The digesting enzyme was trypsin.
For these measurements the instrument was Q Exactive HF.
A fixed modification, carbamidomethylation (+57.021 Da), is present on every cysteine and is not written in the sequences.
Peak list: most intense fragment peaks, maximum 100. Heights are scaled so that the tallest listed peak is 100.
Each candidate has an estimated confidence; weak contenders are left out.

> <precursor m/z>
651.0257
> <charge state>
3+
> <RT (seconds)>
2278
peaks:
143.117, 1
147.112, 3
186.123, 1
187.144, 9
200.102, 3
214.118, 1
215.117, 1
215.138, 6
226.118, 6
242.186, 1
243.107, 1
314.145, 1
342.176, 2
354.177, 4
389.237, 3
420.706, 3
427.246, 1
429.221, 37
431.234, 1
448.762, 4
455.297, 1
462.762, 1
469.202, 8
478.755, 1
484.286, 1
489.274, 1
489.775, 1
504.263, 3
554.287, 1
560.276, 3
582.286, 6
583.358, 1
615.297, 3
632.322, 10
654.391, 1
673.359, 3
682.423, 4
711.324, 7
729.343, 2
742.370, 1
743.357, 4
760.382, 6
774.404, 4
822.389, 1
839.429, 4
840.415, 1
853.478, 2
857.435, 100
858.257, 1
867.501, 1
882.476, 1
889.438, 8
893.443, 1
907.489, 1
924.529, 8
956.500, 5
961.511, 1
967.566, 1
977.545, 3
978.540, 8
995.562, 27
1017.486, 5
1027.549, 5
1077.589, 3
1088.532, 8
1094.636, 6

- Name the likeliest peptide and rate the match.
  #1 LKNVQVNGAAVPQQDLEK (very strong, 99%)

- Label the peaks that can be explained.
  147.112 y1, 186.123 int(NV-CO), 200.102 int(GAA), 214.118 int(NV), 226.118 int(PQ), 242.186 b2, 243.107 int(NGA), 314.145 int(NGAA), 342.176 int(NVQ), 354.177 int(PQQ), 389.237 y3, 420.706 y7-NH3^2, 427.246 b8^2, 429.221 y7^2, 455.297 b4, 462.762 b9^2, 469.202 int(PQQD), 478.755 y8^2, 489.274 b10-H2O^2, 489.775 b10-NH3^2, 504.263 y4, 582.286 int(PQQDL), 583.358 b5, 615.297 y5-NH3, 632.322 y5, 682.423 b6, 711.324 int(PQQDLE), 742.370 y6-H2O, 743.357 y6-NH3, 760.382 y6, 839.429 y7-H2O, 840.415 y7-NH3, 853.478 b8, 857.435 y7, 907.489 b9-NH3, 924.529 b9, 956.500 y8, 967.566 a10, 977.545 b10-H2O, 978.540 b10-NH3, 995.562 b10, 1027.549 y9, 1077.589 b11-NH3, 1094.636 b11
Further peaks fit a co-eluting peptide: TLAQDTLEANAR/2 at m/z 651.84, with 215.138 b2, 431.234 y4, 560.276 y5, 673.359 y6, 774.404 y7, 889.438 y8, 1088.532 y10